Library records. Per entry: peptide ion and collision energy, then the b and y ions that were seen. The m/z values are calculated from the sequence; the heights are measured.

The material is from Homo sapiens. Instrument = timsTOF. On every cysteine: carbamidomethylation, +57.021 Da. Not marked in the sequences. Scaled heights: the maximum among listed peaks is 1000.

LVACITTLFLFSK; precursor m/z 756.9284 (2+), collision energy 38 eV
	284.197 1000 "b3"
	381.213 709 "y3"
	444.228 460 "b4"
	494.297 177 "y4"
	557.312 589 "b5"
	641.366 363 "y5"
	855.497 379 "y7"
	956.545 444 "y8"
	1069.629 371 "y9"
	1229.660 387 "y10"
	1300.697 306 "y11"

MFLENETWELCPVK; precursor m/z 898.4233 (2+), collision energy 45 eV
	279.116 831 "b2"
	343.234 612 "y3"
	392.200 356 "b3"
	503.265 337 "y4"
	616.349 450 "y5"
	745.391 262 "y6"
	764.328 244 "b6"
	931.471 1000 "y7"
	1032.518 175 "y8"
	1161.561 56 "y9"
	1275.604 381 "y10"
	1404.646 144 "y11"

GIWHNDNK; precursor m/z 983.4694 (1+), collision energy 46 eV
	490.226 610 "y4"
	494.251 1000 "b4"
	608.294 100 "b5"
	627.284 1000 "y5"
	723.321 950 "b6"
	813.364 290 "y6"
	837.364 890 "b7"

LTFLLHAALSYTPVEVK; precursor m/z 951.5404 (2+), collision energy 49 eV
	475.292 963 "b4"
	571.345 605 "y5"
	672.393 457 "y6"
	725.434 629 "b6"
	796.472 457 "b7"
	922.488 1000 "y8"
	1067.625 605 "b10"
	1331.736 531 "b12"
	1427.789 667 "y13"

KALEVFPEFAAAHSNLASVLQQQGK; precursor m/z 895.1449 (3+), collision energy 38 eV
	442.266 655 "b4"
	541.334 540 "b5"
	688.403 425 "b6"
	701.394 448 "y6"
	706.372 644 "b13++"
	749.888 954 "b14++"
	863.452 471 "b16++"
	887.495 770 "y8"
	898.970 793 "b17++"
	958.532 1000 "y9"
	998.516 851 "y19++"
	1132.604 322 "b10"

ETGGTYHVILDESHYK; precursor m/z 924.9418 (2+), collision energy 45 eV
	310.176 940 "y2"
	534.267 1000 "y4"
	663.310 180 "y5"
	746.310 680 "b7"
	845.379 890 "b8"
	958.463 400 "b9"
	1004.505 800 "y8"
	1071.547 700 "b10"
	1103.573 310 "y9"